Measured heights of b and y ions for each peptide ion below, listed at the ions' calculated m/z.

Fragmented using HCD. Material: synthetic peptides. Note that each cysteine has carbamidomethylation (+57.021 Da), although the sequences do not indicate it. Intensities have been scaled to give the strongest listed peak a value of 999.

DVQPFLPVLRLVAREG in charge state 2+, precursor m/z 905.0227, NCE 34
215.103 120 <b2>
343.161 160 <b3>
361.183 20 <y3>
432.220 30 <y4>
440.214 40 <b4>
531.289 20 <y5>
555.343 50 <y10^2>
587.282 30 <b5>
611.885 40 <y11^2>
644.373 30 <y6>
700.366 30 <b6>
733.946 310 <y13^2>
797.975 100 <y14^2>
802.985 80 <b14^2>
847.509 999 <y15^2>
867.507 70 <b15^2>
1109.679 90 <y10>
1466.884 20 <y13>

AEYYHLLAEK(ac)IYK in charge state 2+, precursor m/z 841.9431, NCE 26
147.113 170 <y1>
201.087 190 <b2>
310.176 549 <y2>
364.150 430 <b3>
423.260 140 <y3>
527.214 80 <b4>
578.840 669 <y9^2>
593.366 180 <y4>
630.817 200 <b10^2>
660.372 400 <y10^2>
664.273 519 <b5>
687.359 30 <b11^2>
722.408 190 <y5>
741.903 679 <y11^2>
777.357 579 <b6>
793.445 569 <y6>
806.424 100 <y12^2>
890.441 380 <b7>
906.529 999 <y7>
961.478 190 <b8>
1019.614 809 <y8>
1090.520 170 <b9>
1156.672 659 <y9>
1260.626 300 <b10>
1319.736 150 <y10>
1373.710 280 <b11>
1482.799 50 <y11>
1536.773 80 <b12>

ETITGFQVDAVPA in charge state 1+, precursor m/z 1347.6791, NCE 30
187.108 310 <y2>
231.098 324 <b2>
445.229 540 <b4>
502.251 526 <b5>
649.319 810 <b6>
777.378 999 <b7>
991.473 567 <b9>
1062.510 823 <b10>

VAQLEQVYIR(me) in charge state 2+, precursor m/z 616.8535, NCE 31
171.113 260 <b2>
189.135 190 <y1>
299.171 589 <b3>
302.219 130 <y2>
346.708 20 <y5^2>
412.255 80 <b4>
465.282 450 <y3>
467.771 20 <y7^2>
531.801 50 <y8^2>
541.298 50 <b5>
564.350 310 <y4>
567.319 20 <y9^2>
669.357 30 <b6>
692.409 579 <y5>
768.425 20 <b7>
821.452 999 <y6>
934.536 889 <y7>
1044.572 20 <b9>
1062.594 200 <y8>
1133.631 70 <y9>

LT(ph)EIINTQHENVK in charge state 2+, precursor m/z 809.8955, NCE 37
147.113 330 <y1>
246.181 130 <y2>
295.105 60 <b2>
360.224 210 <y3>
424.148 140 <b3>
485.241 120 <y8^2>
489.267 270 <y4>
537.232 50 <b4>
541.783 70 <y9^2>
626.326 729 <y5>
754.384 180 <y6>
855.432 410 <y7>
969.475 999 <y8>
1082.559 709 <y9>
1195.643 200 <y10>

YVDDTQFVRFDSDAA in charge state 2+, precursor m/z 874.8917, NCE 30
161.092 150 <y2>
263.139 729 <b2>
276.119 40 <y3>
363.151 60 <y4>
378.166 270 <b3>
493.193 220 <b4>
594.241 130 <b5>
722.299 80 <b6>
781.348 729 <y7>
794.849 50 <b13^2>
869.368 80 <b7>
880.416 450 <y8>
1027.484 619 <y9>
1124.537 320 <b9>
1155.543 430 <y10>
1256.591 410 <y11>
1271.605 60 <b10>
1371.618 280 <y12>
1386.632 140 <b11>
1486.645 999 <y13>
1585.713 50 <y14>
1588.691 70 <b13>

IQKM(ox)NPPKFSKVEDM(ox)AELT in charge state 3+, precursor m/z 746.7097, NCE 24
120.066 218 <y1>
233.150 295 <y2>
242.150 230 <b2>
362.192 13 <y3>
370.245 26 <b3>
477.266 26 <b8^2>
517.280 26 <b4>
550.800 38 <b9^2>
594.316 26 <b10^2>
631.323 77 <b5>
658.363 51 <b11^2>
707.350 999 <y12^2>
707.897 64 <b12^2>
728.376 64 <b6>
772.419 77 <b13^2>
804.403 26 <y14^2>
829.932 77 <b14^2>
903.450 51 <b15^2>
934.942 38 <y16^2>
938.968 115 <b16^2>
998.990 154 <y17^2>
1003.490 628 <b17^2>
1060.032 192 <b18^2>

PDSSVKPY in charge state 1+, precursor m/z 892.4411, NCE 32
213.087 472 <b2>
279.134 428 <y2>
300.119 955 <b3>
387.151 999 <b4>
407.229 626 <y3>
486.219 648 <b5>
506.297 33 <y4>
593.329 22 <y5>
614.314 582 <b6>
680.361 110 <y6>
711.367 121 <b7>